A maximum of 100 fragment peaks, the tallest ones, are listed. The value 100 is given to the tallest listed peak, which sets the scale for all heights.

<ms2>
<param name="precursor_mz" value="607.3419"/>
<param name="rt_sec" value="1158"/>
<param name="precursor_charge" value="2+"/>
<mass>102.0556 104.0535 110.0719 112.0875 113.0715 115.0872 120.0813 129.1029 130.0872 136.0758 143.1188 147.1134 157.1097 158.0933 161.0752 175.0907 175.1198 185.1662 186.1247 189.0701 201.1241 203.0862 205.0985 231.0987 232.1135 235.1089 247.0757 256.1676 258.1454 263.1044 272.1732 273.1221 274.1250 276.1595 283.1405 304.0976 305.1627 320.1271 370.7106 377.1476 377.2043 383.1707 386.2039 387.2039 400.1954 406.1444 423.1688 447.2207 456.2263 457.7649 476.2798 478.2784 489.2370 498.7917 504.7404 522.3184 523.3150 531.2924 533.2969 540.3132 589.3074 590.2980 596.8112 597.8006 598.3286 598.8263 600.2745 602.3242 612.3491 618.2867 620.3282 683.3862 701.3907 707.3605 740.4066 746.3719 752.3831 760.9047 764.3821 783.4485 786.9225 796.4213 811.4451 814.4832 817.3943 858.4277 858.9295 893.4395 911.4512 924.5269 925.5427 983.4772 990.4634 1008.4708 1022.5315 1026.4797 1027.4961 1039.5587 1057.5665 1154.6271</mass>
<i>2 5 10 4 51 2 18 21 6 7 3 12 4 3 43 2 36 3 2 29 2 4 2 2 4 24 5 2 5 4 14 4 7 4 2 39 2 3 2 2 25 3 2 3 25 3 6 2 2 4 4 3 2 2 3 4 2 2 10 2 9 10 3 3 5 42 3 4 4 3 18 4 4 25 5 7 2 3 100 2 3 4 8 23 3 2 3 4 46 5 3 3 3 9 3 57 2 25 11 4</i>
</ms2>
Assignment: RGADIVAGALDR
Match probability: 99%
Molecular formula: C50H88N18O17
Matched intensity: 23%
Cleavages seen: 9 of 11
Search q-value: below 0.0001
Protein match: DRTGG domain-containing protein (DVU_3031, Q726S5)
Location: 337-348
Species: Nitratidesulfovibrio vulgaris
Precursor neutral mass: 1212.669 Da
Labelled peaks: y1 (175.12) | y5 (531.29) | y6 (602.32) | y7 (701.39) | y8 (814.48) | y11 (1057.57) | b4 (400.20) | b6 (612.35) | b7 (683.39) | b8 (740.41) | b8^2 (370.71) | b9 (811.45) | b10 (924.53) | b11 (1039.56) | y1-H2O (157.11) | y1-NH3 (158.09) | y2-NH3 (273.12) | y3-NH3 (386.20) | b4-NH3 (383.17) | b11-NH3 (1022.53) | a9 (783.45) | prec-H2O^2 (598.33) | prec-NH3^2 (598.83) | R-NH3 immonium (112.09)
Probably co-isolated: GMDFGSSGVTEK/2 at m/z 607.78, with y1 (147.11) | b2 (189.07) | b3 (304.10) | y3 (377.20) | y5 (533.30) | y6 (620.33) | y7 (707.36) | y8 (764.38) | y9 (911.45) | y10 (1026.48)

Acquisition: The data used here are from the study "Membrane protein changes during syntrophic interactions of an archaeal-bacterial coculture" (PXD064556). Organisms in this study: Nitratidesulfovibrio vulgaris str. Hildenborough and Methanococcus maripaludis S2. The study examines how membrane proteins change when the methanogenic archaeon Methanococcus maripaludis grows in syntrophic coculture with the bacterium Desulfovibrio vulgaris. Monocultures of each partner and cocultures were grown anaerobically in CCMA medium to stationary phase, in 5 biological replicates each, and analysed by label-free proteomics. Recorded for this sample: material: whole cells; medium: CCMA medium, anaerobic, 37 °C; time: stationary phase. Digestion of the proteins employed trypsin. Instrument: Orbitrap Exploris 480 (fragmentation by HCD).